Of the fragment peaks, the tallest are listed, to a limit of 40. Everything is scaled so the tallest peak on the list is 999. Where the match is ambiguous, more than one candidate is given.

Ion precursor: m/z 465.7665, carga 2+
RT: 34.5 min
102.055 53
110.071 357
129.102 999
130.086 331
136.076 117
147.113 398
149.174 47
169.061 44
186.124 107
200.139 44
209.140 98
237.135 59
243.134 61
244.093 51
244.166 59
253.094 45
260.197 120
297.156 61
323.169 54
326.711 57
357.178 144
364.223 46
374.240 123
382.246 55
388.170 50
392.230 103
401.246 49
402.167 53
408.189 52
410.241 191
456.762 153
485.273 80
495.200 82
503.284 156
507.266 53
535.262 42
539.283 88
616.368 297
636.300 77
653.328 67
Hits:
#1 EGKLENLK - 0.99
Mods: none
Molecular formula: C40H71N11O14
Calculated mass: 929.5182 Da
Precursor mass error: +0.3 ppm
Intensity explained: 71%
Bond coverage: 6 of 7
From protein: Glutamine--fructose-6-phosphate aminotransferase [isomerizing] (glmS, Q8RG65)
Location: 49-56
What each peak is: 102.055 [a1], 129.102 [y1-18], 130.086 [y1-17], 147.113 [y1], 169.061 [b2-18], 186.124 [internal GK], 243.134 [internal LE], 244.093 [internal EN], 260.197 [y2], 297.156 [b3-18], 357.178 [internal LEN], 364.223 [y6-17^2+], 374.240 [y3], 401.246 [y7^2+], 410.241 [b4-18], 456.762 [precursor-18^2+], 485.273 [y4-18], 503.284 [y4], 539.283 [b5-18], 616.368 [y5], 653.328 [b6-18]

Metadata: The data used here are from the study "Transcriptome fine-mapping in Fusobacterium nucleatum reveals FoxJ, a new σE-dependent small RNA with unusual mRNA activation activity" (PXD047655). The sample was prepared from Fusobacterium nucleatum subsp. nucleatum ATCC 23726. Sample conditions: strain: ATCC 23726; material: cells; genome: NZ_CP028109.1. For digestion, trypsin was used. These are HCD spectra acquired on Orbitrap Fusion.